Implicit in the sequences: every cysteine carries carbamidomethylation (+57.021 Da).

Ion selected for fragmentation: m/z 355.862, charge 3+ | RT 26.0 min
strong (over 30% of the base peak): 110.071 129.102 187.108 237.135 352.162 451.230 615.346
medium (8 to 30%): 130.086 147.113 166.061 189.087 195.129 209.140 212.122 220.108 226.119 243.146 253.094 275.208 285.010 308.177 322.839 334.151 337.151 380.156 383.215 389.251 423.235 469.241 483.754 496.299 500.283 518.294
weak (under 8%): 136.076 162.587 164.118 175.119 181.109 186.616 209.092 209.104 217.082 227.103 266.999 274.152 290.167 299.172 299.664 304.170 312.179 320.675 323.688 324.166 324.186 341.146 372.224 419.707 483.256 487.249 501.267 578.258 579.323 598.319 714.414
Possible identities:
  VHDVPENKK - firm
Formula: C46H76N14O15 | Taxon: Dehalobacter restrictus | Order not fixed by the main ion series: none
Fragment annotation: H immonium at 110.071, y1-H2O at 129.102, y1-NH3 at 130.086, y1 at 147.113, y3-NH3++ at 186.616, y3++ at 195.129, int PE-H2O at 209.092, a2 at 209.140, b4++ at 226.119, int PE at 227.103, b2 at 237.135, int NK at 243.146, int HD at 253.094, y2 at 275.208, y5-H2O++ at 299.172, y5-NH3++ at 299.664, y5++ at 308.177, y8+++ at 322.839, a3 at 324.166, b3-H2O at 334.151, int PEN at 341.146, b3 at 352.162, y3-NH3 at 372.224, y3 at 389.251, a4 at 423.235, b4 at 451.230, int PENK at 469.241, y8++ at 483.754, y4-H2O at 500.283, y4-NH3 at 501.267, y4 at 518.294, y5-NH3 at 598.319, y5 at 615.346, y6 at 714.414

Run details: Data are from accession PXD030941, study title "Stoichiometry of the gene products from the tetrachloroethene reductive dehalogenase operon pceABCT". The sample was sourced from Dehalobacter restrictus. The proteins had been digested by trypsin. The mass spectrometer used was Orbitrap Exploris 480, with HCD as the fragmentation method.